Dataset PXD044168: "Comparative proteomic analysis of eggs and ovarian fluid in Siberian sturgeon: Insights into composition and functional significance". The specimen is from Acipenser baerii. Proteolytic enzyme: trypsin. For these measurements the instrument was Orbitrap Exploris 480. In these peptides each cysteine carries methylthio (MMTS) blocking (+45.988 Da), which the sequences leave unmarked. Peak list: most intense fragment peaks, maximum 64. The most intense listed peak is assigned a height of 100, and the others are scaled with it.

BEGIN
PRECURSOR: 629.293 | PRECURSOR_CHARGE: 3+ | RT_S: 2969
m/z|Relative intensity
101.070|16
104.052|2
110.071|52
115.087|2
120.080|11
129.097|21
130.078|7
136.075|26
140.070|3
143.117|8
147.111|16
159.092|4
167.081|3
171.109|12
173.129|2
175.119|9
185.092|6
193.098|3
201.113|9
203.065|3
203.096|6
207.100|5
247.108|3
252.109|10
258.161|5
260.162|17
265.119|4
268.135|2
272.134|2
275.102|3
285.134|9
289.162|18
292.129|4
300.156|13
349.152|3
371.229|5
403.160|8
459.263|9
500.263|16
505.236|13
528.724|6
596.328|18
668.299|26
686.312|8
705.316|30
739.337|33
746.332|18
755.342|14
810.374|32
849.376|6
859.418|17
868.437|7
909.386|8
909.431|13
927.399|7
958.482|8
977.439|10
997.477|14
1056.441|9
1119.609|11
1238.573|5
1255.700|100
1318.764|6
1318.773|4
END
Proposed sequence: SDGLQQGYQVAAYTDNR (confident, 99%)
Modified residues: none | Theoretical neutral mass: 1884.8602 Da | Intensity explained: 26% | Bonds covered: 10 of 16 | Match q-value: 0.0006 | Measured neutral mass: 1884.857 Da | Residues whose order the peaks leave open: S1-D2, G3-G7, T14-D15
Assignments: imm Q = 101.070 | imm Y = 136.075 | y1 = 175.119 | b2 = 203.065 | y2-NH3 = 272.134 | y2 = 289.162 | int QGY = 349.152 | y4 = 505.236 | y5 = 668.299 | b7 = 686.312 | y6 = 739.337 | y7 = 810.374 | b8 = 849.376 | b9 = 977.439
Likely interfering peptide: VAEVLDMPPMR/2 at m/z 629.32, with b3 = 300.156 | y4 = 500.263 | y6 = 746.332 | y7 = 859.418 | y8 = 958.482